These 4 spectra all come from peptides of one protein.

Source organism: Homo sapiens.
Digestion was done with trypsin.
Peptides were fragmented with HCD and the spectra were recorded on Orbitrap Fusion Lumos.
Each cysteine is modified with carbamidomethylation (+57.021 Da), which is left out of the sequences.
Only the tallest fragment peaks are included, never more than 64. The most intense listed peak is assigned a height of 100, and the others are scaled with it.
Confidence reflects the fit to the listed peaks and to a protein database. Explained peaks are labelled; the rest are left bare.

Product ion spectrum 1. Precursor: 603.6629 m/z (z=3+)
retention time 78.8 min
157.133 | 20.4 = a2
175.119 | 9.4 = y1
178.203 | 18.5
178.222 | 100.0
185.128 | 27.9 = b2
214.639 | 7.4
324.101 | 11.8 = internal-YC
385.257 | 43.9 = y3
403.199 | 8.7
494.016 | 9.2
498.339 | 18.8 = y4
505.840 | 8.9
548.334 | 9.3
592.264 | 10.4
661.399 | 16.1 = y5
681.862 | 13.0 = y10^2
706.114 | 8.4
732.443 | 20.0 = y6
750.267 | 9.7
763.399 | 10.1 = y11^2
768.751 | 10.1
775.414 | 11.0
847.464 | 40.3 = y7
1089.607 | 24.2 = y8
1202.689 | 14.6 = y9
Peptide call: LAVYCLK[GG]DAYLPLR, probability 99%

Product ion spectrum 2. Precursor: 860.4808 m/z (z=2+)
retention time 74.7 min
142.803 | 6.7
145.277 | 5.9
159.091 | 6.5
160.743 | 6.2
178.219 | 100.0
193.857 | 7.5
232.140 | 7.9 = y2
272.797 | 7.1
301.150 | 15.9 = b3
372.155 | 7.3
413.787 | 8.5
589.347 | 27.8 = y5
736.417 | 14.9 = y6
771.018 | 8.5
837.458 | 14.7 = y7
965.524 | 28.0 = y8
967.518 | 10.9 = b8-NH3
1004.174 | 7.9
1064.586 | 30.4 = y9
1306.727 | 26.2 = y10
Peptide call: AQTLK[GG]VQTFPFLGR, probability 99%

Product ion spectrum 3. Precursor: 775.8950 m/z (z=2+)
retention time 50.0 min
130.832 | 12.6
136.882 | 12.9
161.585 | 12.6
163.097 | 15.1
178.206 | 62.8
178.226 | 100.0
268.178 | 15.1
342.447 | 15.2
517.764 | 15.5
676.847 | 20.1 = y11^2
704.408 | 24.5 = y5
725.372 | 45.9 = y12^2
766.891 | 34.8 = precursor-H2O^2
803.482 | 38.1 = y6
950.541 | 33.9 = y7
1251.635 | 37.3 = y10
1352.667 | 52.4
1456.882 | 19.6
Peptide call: TPTGDEFVK[GG]TSVR, probability 99%

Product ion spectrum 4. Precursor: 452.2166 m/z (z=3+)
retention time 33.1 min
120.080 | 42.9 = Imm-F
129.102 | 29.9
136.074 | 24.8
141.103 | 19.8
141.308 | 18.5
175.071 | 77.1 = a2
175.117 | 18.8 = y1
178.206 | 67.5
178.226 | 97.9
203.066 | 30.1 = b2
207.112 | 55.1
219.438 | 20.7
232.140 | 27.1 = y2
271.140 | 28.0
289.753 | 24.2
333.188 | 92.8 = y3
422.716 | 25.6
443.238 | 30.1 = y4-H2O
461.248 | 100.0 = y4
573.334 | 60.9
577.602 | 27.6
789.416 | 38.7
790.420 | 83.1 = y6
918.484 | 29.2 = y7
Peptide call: DSSFQSK[GG]QTGR, probability 99%

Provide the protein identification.
DNA polymerase delta catalytic subunit (POLD1, P28340).

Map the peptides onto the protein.
AQTLKVQTFPFLGR (410-423), DSSFQSKQTGR (433-443), LAVYCLKDAYLPLR (508-521), TPTGDEFVKTSVR (640-652).

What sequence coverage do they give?
5% coverage, from 52 of 1107 residues.